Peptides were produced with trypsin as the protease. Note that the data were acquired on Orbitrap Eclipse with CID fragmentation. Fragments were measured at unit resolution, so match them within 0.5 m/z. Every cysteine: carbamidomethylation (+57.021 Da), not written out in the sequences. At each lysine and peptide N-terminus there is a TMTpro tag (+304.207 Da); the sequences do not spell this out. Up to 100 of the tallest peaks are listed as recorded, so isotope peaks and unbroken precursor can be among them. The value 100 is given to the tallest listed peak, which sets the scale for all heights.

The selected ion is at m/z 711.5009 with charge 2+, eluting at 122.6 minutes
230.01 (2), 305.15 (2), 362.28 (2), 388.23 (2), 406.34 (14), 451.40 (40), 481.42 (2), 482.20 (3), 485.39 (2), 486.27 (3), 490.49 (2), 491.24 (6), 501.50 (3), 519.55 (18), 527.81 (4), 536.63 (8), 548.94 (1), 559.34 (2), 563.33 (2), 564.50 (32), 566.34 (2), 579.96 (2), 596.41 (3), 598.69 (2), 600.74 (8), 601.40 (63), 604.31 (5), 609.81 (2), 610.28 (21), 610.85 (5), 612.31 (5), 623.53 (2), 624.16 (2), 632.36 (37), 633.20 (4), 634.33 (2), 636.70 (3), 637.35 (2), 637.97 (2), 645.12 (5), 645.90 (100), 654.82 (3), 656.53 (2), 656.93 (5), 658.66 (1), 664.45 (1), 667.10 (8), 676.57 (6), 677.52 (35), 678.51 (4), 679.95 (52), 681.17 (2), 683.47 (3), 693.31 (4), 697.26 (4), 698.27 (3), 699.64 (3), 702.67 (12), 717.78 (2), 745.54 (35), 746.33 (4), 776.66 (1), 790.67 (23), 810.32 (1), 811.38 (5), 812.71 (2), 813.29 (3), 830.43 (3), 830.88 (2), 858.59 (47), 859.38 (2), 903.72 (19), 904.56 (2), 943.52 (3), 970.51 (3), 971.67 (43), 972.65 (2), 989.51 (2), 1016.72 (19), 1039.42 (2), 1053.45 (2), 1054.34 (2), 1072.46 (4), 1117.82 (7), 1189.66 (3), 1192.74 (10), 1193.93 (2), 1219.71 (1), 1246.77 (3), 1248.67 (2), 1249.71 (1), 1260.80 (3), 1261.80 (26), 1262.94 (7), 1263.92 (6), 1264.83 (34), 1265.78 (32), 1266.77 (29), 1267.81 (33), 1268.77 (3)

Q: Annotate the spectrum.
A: {"451.40": "y(1)", "564.50": "y(2)", "677.52": "y(3)", "790.67": "y(4)", "903.72": "y(5)", "1016.72": "y(6)", "406.34": "b(1)", "519.55": "b(2)", "632.36": "b(3)", "745.54": "b(4)", "858.59": "b(5)", "971.67": "b(6)", "501.50": "b(2)-H2O", "702.67": "precursor-H2O++", "633.20": "b(3) isotope", "678.51": "y(3) isotope", "904.56": "y(5) isotope", "972.65": "b(6) isotope"}

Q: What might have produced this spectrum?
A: TLLLLLK (prob. 0.85) / TLILLLK (prob. 0.10)

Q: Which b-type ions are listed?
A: b1, b2, b3, b4, b5 and b6.

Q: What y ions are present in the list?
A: y1, y2, y3, y4, y5 and y6.

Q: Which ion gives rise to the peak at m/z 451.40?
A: m/z 451.40, ion y(1), the last residue (K), charge 1+.

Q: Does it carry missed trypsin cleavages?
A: Count: 0.